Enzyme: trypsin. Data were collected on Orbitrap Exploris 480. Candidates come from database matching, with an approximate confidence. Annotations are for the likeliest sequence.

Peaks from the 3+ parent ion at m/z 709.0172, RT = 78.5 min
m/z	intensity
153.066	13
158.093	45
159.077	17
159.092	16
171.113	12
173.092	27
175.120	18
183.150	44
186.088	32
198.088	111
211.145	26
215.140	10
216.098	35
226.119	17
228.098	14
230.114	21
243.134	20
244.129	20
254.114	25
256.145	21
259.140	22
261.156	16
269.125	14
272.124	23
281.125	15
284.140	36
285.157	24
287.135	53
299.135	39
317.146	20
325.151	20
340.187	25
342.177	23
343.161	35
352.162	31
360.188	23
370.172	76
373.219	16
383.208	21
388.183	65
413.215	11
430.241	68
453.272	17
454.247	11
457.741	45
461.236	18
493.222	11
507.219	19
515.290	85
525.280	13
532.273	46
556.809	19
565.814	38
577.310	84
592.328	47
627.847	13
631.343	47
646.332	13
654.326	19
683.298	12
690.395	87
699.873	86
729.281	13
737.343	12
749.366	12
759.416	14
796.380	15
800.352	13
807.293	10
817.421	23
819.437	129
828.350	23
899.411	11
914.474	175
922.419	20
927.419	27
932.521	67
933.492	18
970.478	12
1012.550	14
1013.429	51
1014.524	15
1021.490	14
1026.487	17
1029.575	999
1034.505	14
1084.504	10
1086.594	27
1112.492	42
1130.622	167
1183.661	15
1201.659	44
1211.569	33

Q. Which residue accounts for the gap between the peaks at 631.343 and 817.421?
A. A residue mass of 186.079, that of tryptophan (W), matches the observed gap of 186.078.

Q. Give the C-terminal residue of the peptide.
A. K, lysine.

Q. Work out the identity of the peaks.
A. y2 +NK (261.156) | y4 +AE (461.236) | y5 +A (532.273) | y6 +V (631.343) | y7 +W (817.421) | y8 +P (914.474) | y8++ (457.741) | y10++ +VV (556.809) | y17++ (970.478) | b2 +NA (186.088) | b3 +V (285.157) | b6 +C(+57.02)TH (683.298) | b7 +L (796.380) | b9 +GC(+57.02) (1013.429) | b9++ (507.219) | b10 +V (1112.492) | b11 +V (1211.569) | y2-NH3 (244.129) | a2 (158.093) | a10 (1084.504) | Imm-W (159.092)

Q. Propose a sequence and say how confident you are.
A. NAVC(+57.02)THLGC(+57.02)VVPWVAAENK
Estimated probability: 0.99
Alternative assignments: none

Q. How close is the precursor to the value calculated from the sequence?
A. The mass error is +2.5 ppm, as the calculated m/z is 709.0154.

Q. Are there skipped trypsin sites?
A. No, none.

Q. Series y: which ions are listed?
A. y2, y4, y5, y6, y7, y8, y10 and y17.

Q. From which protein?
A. Cytochrome b6-f complex iron-sulfur subunit, chloroplastic (petC, P49728), residues 131 to 149.